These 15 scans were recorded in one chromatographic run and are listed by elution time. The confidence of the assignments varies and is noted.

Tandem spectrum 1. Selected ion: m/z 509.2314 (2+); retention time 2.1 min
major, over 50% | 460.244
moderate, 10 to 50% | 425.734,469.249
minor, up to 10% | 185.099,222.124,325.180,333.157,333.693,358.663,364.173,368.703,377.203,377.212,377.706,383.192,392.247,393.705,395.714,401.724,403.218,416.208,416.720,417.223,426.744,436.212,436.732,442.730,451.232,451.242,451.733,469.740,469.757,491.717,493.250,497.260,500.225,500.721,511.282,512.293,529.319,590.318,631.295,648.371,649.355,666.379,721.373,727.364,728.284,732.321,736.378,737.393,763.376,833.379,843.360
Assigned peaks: {"y5-17^2": 325.180, "y5^2": 333.693, "y6-17^2": 368.703, "y6^2": 377.212, "y7-17^2": 417.223, "y7^2": 425.734, "precursor-98^2": 460.244, "precursor-18^2": 500.225, "precursor-17^2": 500.721, "y4-17": 512.293, "y4": 529.319, "y5-18": 648.371, "y5-17": 649.355, "y5": 666.379, "b6-18": 728.284, "y6-17": 736.378, "b7": 843.360}
Leading candidate: S[+79.9663]PSHTRPR, probability 0.99
Formula: C38H65N16O15P; Theoretical neutral mass: 1016.4553 Da; Precursor neutral mass: 1016.448 Da

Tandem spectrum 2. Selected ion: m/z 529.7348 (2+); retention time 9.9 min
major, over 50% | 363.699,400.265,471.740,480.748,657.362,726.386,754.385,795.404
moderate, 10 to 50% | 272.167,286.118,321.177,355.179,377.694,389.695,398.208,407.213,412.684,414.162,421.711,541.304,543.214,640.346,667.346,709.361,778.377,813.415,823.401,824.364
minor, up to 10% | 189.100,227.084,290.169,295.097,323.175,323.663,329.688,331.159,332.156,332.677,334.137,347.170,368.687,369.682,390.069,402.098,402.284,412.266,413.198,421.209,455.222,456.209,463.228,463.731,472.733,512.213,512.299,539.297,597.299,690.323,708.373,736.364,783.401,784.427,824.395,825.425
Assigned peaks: {"y2": 272.167, "y6-98^2": 363.699, "y3": 400.265, "b3": 402.098, "y7-98^2": 407.213, "y6^2": 412.684, "precursor-98^2": 480.748, "y5-17": 640.346, "y5": 657.362, "y6-98": 726.386, "y7-98": 813.415, "y6": 824.364}
Leading candidate: FSS[+79.9663]QEKPR, probability 0.99
Formula: C42H68N13O17P; Theoretical neutral mass: 1057.4594 Da; Precursor neutral mass: 1057.455 Da

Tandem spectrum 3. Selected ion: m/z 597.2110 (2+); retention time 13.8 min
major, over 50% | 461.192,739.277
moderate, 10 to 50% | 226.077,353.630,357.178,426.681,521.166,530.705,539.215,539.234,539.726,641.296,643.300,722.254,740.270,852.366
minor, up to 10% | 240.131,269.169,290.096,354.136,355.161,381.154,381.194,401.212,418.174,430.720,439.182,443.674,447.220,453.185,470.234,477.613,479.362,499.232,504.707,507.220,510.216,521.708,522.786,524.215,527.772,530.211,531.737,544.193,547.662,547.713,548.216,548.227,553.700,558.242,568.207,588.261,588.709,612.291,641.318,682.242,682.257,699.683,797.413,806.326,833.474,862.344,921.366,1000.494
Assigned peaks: {"b4-98": 357.178, "y3": 401.212, "y7-17^2": 418.174, "y7^2": 426.681, "y8-18^2": 461.192, "y4-98": 470.234, "y9-98^2": 504.707, "precursor-98^2": 548.227, "y9^2": 553.700, "y4": 568.207, "precursor-17^2": 588.709, "y6-98": 641.296, "y5": 682.257, "y6-17": 722.254, "y6": 739.277, "y7": 852.366, "y8-18": 921.366}
Leading candidate: SS[+79.9663]SLGNS[+79.9663]PER, probability 0.40; alternatively SSS[+79.9663]LGNS[+79.9663]PER, probability 0.40; alternatively S[+79.9663]SSLGNS[+79.9663]PER, probability 0.15
The doubt is over which residue is modified.
Precursor neutral mass: 1192.407 Da

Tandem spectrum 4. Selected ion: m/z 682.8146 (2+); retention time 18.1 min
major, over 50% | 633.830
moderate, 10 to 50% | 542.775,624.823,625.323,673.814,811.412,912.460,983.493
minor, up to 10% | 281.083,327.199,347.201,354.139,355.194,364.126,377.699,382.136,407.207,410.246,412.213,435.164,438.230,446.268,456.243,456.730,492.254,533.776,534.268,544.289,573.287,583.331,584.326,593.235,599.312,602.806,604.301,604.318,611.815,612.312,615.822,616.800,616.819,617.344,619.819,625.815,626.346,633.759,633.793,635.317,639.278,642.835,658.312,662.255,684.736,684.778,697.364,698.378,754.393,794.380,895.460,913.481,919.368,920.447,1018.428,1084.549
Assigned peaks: {"b2": 281.083, "y3": 347.201, "a3": 354.139, "b4-98": 355.194, "b3-18": 364.126, "y7^2": 377.699, "b3": 382.136, "b4-18": 435.164, "y4": 446.268, "b5-98": 456.243, "y9^2": 456.730, "y10^2": 492.254, "y11-18^2": 533.776, "y11-17^2": 534.268, "y11^2": 542.775, "y5": 583.331, "b6-18": 593.235, "y12^2": 599.312, "precursor-98^2": 633.830, "precursor-18^2": 673.814, "y6": 697.364, "y7": 754.393, "y8-17": 794.380, "y8": 811.412, "y9": 912.460, "b9": 919.368, "b10-98": 920.447, "y10": 983.493, "b10": 1018.428, "y11": 1084.549}
Leading candidate: S[+79.9663]LTATGGNHVTAR, probability 0.99
Formula: C52H90N19O22P; Theoretical neutral mass: 1363.6245 Da; Precursor neutral mass: 1363.615 Da

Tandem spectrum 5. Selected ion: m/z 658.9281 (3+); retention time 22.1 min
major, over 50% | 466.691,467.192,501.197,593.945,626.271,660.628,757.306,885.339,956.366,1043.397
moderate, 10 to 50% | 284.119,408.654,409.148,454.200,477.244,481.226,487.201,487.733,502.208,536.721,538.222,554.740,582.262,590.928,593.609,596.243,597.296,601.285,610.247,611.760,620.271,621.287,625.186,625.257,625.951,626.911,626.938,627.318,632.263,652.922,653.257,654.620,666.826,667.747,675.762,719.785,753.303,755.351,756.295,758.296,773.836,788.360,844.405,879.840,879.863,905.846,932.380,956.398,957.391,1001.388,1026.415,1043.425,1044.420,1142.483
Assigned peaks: {"b4^2": 284.119, "b7^2": 466.691, "b8-18^2": 501.197, "b9-18^2": 536.721, "y5": 538.222, "b10^2": 610.247, "y12^2": 621.287, "y6": 625.257, "precursor-98^3": 626.271, "precursor-18^3": 652.922, "precursor-17^3": 653.257, "b11^2": 675.762, "y7": 756.295, "y8": 885.339, "b16-18^2": 905.846, "b7": 932.380, "y9": 956.366, "b8-18": 1001.388, "y10": 1043.425, "y11": 1142.483}
Leading candidate: RRSS[+79.9663]S[+79.9663]VVSAEMSGC[+57.0215]SSK, probability 0.55; alternatively RRS[+79.9663]SS[+79.9663]VVSAEMSGC[+57.0215]SSK, probability 0.35; alternatively RRS[+79.9663]S[+79.9663]SVVSAEMSGC[+57.0215]SSK, probability 0.10
The doubt is over which residue is modified.
Precursor neutral mass: 1973.762 Da

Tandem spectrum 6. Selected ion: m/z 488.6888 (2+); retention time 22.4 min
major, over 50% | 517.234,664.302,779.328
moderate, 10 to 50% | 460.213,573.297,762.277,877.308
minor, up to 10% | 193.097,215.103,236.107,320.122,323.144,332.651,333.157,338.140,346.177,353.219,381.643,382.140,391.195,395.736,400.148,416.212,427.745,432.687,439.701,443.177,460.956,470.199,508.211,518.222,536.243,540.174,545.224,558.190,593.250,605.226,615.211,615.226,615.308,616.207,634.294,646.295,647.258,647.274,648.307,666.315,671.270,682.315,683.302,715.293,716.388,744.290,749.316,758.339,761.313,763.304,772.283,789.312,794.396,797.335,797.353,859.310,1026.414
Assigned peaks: {"b2": 215.103, "internal DFG": 320.122, "y6-98^2": 332.651, "y6^2": 381.643, "y3": 391.195, "precursor-98^2": 439.701, "y4-98": 460.213, "y5-98": 517.234, "y4-18": 540.174, "y4": 558.190, "y5": 615.211, "y6-98": 664.302, "y6": 762.277, "y7-98": 779.328, "y7-18": 859.310, "y7": 877.308}
Leading candidate: VDFGS[+79.9663]SER, probability 0.95
Formula: C37H58N11O18P; Theoretical neutral mass: 975.3699 Da; Precursor neutral mass: 975.363 Da

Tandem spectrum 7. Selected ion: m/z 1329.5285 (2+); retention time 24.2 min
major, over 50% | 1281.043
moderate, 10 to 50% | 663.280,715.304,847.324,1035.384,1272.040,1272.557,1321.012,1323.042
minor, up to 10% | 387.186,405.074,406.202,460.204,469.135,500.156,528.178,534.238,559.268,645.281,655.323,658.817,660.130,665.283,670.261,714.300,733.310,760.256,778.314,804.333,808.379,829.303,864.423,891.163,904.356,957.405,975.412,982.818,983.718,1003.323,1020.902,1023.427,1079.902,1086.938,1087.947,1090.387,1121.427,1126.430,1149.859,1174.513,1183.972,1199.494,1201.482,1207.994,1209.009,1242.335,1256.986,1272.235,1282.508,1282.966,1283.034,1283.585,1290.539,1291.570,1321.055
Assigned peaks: {"b3": 387.186, "y4": 534.238, "y5-18": 645.281, "y5": 663.280, "y6": 778.314, "y7-98": 847.324, "y8-98": 904.356, "precursor-17^2": 1321.055}
Leading candidate: EEKESKDKPEIEDVGS[+79.9663]DEEEEK, probability 0.70; alternatively EEKES[+79.9663]KDKPEIEDVGSDEEEEK, probability 0.15
The doubt is over which residue is modified.
Precursor neutral mass: 2657.042 Da

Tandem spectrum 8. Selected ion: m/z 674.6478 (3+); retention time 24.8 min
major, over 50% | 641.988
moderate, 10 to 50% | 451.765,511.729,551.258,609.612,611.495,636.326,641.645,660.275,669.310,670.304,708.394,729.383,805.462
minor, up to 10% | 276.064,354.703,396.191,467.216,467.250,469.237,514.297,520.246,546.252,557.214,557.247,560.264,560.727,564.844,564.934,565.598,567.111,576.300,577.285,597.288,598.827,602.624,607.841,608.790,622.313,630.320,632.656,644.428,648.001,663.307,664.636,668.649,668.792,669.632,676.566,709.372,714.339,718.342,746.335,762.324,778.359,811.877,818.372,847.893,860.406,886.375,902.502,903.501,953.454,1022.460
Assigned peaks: {"y6^2": 354.703, "y8^2": 451.765, "b4": 467.216, "b9-98^2": 511.729, "y4": 514.297, "b10-98^2": 560.264, "b9^2": 560.727, "y14^3": 564.934, "y15^3": 602.624, "y11-98^2": 607.841, "b11-98^2": 608.790, "precursor-98^3": 641.988, "precursor-18^3": 668.649, "y6": 708.394, "y12^2": 714.339, "y13-98^2": 729.383, "y13^2": 778.359, "y7": 805.462, "y8": 902.502, "y8 M+1": 903.501, "b8": 953.454, "b9-98": 1022.460}
Leading candidate: SELHQDRSS[+79.9663]PPPPLPER, probability 0.80; alternatively SELHQDRS[+79.9663]SPPPPLPER, probability 0.15
The doubt is over which residue is modified.
Precursor neutral mass: 2020.922 Da

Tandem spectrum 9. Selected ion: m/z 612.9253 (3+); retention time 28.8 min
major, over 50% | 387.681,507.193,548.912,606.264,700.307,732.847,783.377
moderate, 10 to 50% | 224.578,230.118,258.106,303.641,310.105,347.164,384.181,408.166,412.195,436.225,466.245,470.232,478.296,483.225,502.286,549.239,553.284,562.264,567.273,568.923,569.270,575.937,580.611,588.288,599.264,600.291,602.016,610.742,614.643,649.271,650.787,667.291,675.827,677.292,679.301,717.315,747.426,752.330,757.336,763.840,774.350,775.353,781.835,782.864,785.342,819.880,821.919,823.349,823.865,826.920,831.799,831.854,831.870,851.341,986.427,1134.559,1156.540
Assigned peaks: {"b3-18": 258.106, "y5^2": 303.641, "y3": 347.164, "y7^2": 387.681, "b9-98^2": 483.225, "y4": 507.193, "b11-98^2": 567.273, "y11-98^2": 600.291, "y5": 606.264, "y6": 677.292, "y7-17": 757.336, "y7": 774.350, "b15-98^2": 782.864, "y14-17^2": 823.349, "b15^2": 831.854, "y14^2": 831.870}
Leading candidate: SSTYTKLS[+79.9663]DPAVC[+57.0215]GDR, probability 0.95
Formula: C72H118N21O31PS; Theoretical neutral mass: 1835.7761 Da; Precursor neutral mass: 1835.754 Da

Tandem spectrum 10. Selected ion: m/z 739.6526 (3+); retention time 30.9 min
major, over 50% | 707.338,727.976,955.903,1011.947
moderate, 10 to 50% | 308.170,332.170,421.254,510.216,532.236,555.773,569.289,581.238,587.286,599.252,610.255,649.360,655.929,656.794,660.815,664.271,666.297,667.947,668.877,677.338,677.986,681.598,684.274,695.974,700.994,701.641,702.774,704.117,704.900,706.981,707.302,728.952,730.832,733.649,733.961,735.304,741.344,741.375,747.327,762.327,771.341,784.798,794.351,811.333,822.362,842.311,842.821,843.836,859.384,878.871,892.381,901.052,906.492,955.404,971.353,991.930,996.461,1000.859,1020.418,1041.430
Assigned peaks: {"b3": 308.170, "b4": 421.254, "y10-18^2": 610.255, "b6": 649.360, "precursor-18^3": 733.649, "y13^2": 784.798, "y14^2": 842.311, "y16^2": 955.404, "y17^2": 1011.947}
Leading candidate: GHLLLDSDERPS[+79.9663]PEEEEGK, probability 0.65; alternatively GHLLLDS[+79.9663]DERPSPEEEEGK, probability 0.25
The doubt is over which residue is modified.
Precursor neutral mass: 2215.936 Da

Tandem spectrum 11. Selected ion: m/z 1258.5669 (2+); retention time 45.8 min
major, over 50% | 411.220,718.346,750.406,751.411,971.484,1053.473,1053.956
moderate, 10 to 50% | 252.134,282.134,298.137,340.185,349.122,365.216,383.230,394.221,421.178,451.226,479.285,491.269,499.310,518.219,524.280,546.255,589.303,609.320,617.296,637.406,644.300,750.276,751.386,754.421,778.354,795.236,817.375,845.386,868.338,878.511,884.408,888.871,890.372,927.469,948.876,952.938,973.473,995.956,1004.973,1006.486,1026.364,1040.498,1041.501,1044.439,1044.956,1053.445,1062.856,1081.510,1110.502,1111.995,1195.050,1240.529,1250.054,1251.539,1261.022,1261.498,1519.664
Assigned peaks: {"b3": 298.137, "internal PLE": 340.185, "b4": 411.220, "y5": 546.255, "y6": 617.296, "y7": 718.346, "b7": 750.406, "y10": 971.484, "y11-98": 1040.498, "y11-98 M+1": 1041.501, "y21-18^2": 1044.439, "y21-17^2": 1044.956, "y21^2": 1053.473, "precursor-17^2": 1250.054}
Leading candidate: EPALPLEPDSGGNTS[+79.9663]PGVTANGEAR, probability 0.90
Formula: C101H163N30O43P; Theoretical neutral mass: 2515.1228 Da; Precursor neutral mass: 2515.119 Da

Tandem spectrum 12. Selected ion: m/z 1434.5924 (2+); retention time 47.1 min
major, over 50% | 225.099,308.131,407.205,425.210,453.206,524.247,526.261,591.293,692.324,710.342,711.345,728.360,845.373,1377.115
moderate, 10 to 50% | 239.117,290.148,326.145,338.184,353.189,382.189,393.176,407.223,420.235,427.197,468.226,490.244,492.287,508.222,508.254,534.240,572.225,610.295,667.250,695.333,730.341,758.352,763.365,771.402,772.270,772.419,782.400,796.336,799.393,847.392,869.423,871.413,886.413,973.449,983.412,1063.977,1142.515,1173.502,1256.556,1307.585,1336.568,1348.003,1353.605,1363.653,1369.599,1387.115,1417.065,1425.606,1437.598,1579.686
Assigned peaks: {"b2": 225.099, "y2": 290.148, "b3-18": 308.131, "b3": 326.145, "internal HTV": 338.184, "internal ASSF": 393.176, "b4-18": 407.205, "b4": 425.210, "y3": 453.206, "b5-18": 508.254, "y4": 524.247, "b5": 526.261, "b7-18": 710.342, "b7": 728.360, "y6": 758.352, "a8": 771.402, "b8": 799.393, "y7": 845.373, "b9": 886.413, "b10": 973.449, "y22-98^2": 1173.502, "y12-98": 1336.568, "precursor-18^2": 1425.606, "y14-98": 1579.686}
Leading candidate: SHTVTTTASSFAENFSTSS[+79.9663]SSFAYDR, probability 0.30; alternatively SHTVTTTASSFAENFS[+79.9663]TSSSSFAYDR, probability 0.30; alternatively SHTVTTTASSFAENFST[+79.9663]SSSSFAYDR, probability 0.15; alternatively SHTVTTTASSFAENFSTS[+79.9663]SSSFAYDR, probability 0.15
The doubt is over which residue is modified.
Precursor neutral mass: 2867.170 Da

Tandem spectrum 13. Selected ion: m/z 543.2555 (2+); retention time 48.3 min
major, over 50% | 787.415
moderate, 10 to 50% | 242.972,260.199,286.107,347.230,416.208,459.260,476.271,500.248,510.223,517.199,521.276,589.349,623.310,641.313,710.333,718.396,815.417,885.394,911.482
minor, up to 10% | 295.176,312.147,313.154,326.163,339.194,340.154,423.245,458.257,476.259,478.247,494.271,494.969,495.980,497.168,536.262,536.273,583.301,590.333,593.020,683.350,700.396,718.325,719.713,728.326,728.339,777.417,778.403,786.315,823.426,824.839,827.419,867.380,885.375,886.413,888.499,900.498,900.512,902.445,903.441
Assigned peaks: {"y2": 260.199, "y5^2": 295.176, "y3": 347.230, "y4-18": 458.257, "y4": 476.271, "precursor-98^2": 494.271, "b4": 497.168, "y5": 589.349, "b6-98": 641.313, "y6-18": 700.396, "y6": 718.396, "b7-98": 728.339, "y7-98": 787.415, "y7-18": 867.380, "y7": 885.394, "y8-98": 900.498}
Leading candidate: SLS[+79.9663]ELESLK, probability 0.99
Formula: C43H77N10O20P; Theoretical neutral mass: 1084.5053 Da; Precursor neutral mass: 1084.496 Da

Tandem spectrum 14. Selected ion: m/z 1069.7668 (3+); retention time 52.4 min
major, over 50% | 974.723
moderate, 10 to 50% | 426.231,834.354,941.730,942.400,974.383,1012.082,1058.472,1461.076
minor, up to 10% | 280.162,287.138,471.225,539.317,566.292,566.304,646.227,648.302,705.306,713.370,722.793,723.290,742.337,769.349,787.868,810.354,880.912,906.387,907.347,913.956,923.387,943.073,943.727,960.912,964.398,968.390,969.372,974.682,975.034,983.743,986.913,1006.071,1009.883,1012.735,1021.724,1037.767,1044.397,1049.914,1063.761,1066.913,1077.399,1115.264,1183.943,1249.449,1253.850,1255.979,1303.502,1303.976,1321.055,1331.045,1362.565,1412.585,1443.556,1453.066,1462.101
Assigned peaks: {"b2": 287.138, "internal PSLQ": 426.231, "b4": 471.225, "b5-18": 566.304, "y6": 648.302, "y7": 705.306, "b14^2": 810.354, "y8": 834.354, "y16^2": 923.387, "y26^3": 974.383, "b17-18^2": 986.913, "y27^3": 1012.082, "b9-17": 1058.472, "precursor-18^3": 1063.761, "y19^2": 1066.913, "y21^2": 1183.943, "y23-18^2": 1303.502, "y23-17^2": 1303.976, "b12": 1362.565, "b26-18^2": 1443.556, "y26^2": 1461.076}
Leading candidate: [+42.0106]-MLPSLQESM[+15.9949]DGDEKELES[+79.9663]SEEGGSAEER, probability 0.55; alternatively [+42.0106]-MLPSLQESM[+15.9949]DGDEKELESS[+79.9663]EEGGSAEER, probability 0.30
The doubt is over which residue is modified.
Precursor neutral mass: 3206.279 Da

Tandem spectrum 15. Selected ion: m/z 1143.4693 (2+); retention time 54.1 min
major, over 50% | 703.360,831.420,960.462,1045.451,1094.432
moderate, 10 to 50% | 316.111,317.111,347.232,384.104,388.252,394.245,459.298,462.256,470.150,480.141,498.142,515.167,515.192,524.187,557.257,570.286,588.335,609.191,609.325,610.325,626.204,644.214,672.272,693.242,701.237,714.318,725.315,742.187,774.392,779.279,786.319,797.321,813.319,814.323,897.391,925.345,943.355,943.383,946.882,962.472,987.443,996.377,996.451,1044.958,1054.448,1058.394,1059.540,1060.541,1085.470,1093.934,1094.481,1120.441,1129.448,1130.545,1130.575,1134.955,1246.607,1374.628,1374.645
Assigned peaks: {"internal EEG": 316.111, "b3": 317.111, "y3": 388.252, "y4": 459.298, "b5-98": 515.167, "y5": 588.335, "b6-98": 644.214, "b7-98": 701.237, "y6": 703.360, "b6": 742.187, "y7": 774.392, "b8-98": 814.323, "y8": 831.420, "b9-98": 943.355, "y9": 960.462, "b10-98": 1058.394, "y10": 1059.540, "y10 M+1": 1060.541, "precursor-98^2": 1094.481, "b11-98": 1129.448, "y11": 1130.575, "precursor-17^2": 1134.955, "y13": 1374.645}
Leading candidate: SNDS[+79.9663]EEGLEDAVEGADEALQK, probability 0.70; alternatively S[+79.9663]NDSEEGLEDAVEGADEALQK, probability 0.30
The doubt is over which residue is modified.
Precursor neutral mass: 2284.924 Da

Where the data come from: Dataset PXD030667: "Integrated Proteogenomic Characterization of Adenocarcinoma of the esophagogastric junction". Sampled organism(s): Homo sapiens. Proteogenomic study of adenocarcinoma of the esophagogastric junction (AEG), profiling the proteome and phosphoproteome of tumor tissues and paired normal adjacent tissues from 103 untreated patients. Tumor versus normal differences and proteomic subtypes of tumors were examined. Digest: trypsin. Data acquired on autoflex.